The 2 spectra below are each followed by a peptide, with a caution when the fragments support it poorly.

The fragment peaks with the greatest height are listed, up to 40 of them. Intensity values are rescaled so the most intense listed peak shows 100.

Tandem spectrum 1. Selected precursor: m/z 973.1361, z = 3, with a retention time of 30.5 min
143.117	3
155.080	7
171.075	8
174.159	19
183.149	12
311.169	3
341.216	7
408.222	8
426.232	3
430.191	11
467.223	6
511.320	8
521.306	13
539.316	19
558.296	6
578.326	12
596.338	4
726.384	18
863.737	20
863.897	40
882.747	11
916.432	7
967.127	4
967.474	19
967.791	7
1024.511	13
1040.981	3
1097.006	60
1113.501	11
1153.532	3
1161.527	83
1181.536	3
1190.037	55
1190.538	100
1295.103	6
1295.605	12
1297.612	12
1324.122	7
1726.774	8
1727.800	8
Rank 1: unidentified

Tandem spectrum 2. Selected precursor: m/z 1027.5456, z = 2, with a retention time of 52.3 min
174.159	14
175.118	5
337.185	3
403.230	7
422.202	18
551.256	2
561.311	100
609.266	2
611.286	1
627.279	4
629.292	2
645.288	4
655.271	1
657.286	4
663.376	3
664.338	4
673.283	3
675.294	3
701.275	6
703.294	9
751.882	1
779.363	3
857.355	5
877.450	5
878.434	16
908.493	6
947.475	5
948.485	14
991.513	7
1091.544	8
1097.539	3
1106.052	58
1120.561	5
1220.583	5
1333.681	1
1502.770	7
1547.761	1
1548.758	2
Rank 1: EHNIKVLEGNEQFINAAK
Certainty: medium
Fragment assignments: 403.230 y4; 663.376 y6 +FI; 1091.544 y10; 1220.583 y11 +E; 1333.681 y12 +L

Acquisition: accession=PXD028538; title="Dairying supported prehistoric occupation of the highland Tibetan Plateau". The sample: extract: SP3 protein extraction, tryptic peptides. Digestion: trypsin. Data were collected on Q Exactive.